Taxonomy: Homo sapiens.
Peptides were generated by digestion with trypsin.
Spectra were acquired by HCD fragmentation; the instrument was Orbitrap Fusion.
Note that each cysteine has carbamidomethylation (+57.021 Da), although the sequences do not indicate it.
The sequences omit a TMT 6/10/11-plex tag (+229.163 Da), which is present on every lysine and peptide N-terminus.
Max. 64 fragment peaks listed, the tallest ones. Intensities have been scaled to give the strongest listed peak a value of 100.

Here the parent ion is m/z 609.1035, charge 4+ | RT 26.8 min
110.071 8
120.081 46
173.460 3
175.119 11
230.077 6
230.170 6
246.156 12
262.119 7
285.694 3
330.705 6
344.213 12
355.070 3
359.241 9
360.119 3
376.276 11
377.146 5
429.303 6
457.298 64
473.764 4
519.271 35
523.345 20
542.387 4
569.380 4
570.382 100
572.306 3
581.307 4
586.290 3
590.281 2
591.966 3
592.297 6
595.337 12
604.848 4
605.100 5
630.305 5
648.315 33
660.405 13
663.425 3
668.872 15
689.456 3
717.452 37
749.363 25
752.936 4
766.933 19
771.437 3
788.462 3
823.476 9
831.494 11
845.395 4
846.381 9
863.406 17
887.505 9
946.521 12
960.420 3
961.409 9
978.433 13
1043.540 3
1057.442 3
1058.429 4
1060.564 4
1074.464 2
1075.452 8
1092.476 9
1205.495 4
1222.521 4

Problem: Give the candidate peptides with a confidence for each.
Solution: AECLEKFPVIQHFK [0.99]

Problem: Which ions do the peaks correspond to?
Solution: 110.07 Imm-H; 120.08 Imm-F; 230.17 cleaved tag; 330.71 y3^2; 376.28 y1; 523.35 y2; 590.28 b3; 595.34 b6^2; 604.85 p-NH3^4; 605.10 p-NH3^4 isotope; 660.41 y3; 668.87 b7^2; 766.93 b9^2; 771.44 y4-NH3; 788.46 y4; 823.48 b10^2; 887.51 b11^2

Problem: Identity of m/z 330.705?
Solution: m/z 330.705 is labelled y3^2, which refers to the last 3 residues (HFK), charge 2+.

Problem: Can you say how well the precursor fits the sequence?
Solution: The deviation from the calculated m/z of 609.1037 is -0.4 ppm.

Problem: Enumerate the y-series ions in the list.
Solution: y1, y2, y3 and y4.

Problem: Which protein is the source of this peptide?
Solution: Serine/threonine-protein phosphatase 2A activator (PTPA, Q15257), residues 332 to 345.